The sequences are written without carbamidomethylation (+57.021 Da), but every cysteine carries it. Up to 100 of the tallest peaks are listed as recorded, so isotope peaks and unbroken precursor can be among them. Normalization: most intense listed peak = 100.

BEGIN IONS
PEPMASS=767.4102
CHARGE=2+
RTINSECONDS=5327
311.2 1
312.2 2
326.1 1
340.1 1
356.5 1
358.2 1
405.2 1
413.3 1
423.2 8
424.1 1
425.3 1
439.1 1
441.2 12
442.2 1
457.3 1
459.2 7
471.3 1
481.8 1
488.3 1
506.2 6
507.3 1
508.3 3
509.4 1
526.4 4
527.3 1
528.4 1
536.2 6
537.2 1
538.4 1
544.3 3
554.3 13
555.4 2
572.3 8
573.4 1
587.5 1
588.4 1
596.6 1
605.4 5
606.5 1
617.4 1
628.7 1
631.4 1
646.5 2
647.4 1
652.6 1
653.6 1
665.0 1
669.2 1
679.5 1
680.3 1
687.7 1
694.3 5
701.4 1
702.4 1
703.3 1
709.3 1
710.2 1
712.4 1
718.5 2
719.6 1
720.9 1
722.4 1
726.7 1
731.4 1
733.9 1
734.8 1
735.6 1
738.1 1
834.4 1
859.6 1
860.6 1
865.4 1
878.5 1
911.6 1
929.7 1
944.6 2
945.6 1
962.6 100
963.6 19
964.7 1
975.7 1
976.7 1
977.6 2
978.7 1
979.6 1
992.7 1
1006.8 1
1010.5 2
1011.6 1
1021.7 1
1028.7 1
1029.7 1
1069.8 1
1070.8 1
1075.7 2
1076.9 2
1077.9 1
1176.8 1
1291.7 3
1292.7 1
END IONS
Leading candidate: EIDTIPFLVGTSNK (0.99)
Mods: none; Chemical formula: C69H112N16O23; Error: -1.8 ppm; Share of listed intensity explained: 66%; Protein match: PTS EIIA type-1 domain-containing protein (mhp629, Q5ZZS8); Protein positions: 184-197; Taxon: Mesomycoplasma hyopneumoniae; Observed mass: 1532.806 Da
What each peak is: 962.6 -> y9; 963.6 -> y9 isotope; 554.3 -> b5-H2O; 441.2 -> b4-H2O; 572.3 -> b5; 459.2 -> b4; 506.2 -> y5; 605.4 -> y6; 544.3 -> a5; 1291.7 -> y12; 1075.7 -> y10; 718.5 -> y7; 944.6 -> y9-H2O; 555.4 -> b5-H2O isotope; 1292.7 -> y12 isotope; 719.6 -> y7 isotope; 573.4 -> b5 isotope; 606.5 -> y6 isotope; 507.3 -> y5 isotope; 442.2 -> b4-H2O isotope

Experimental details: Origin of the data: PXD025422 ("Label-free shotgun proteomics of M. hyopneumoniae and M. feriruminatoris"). The study covers Mesomycoplasma hyopneumoniae 232 and Mycoplasma feriruminatoris. Enzyme used for proteolysis: trypsin. The mass spectrometer used was LTQ Orbitrap Velos, with CID as the fragmentation method. Fragment m/z values are accurate only to about 0.5.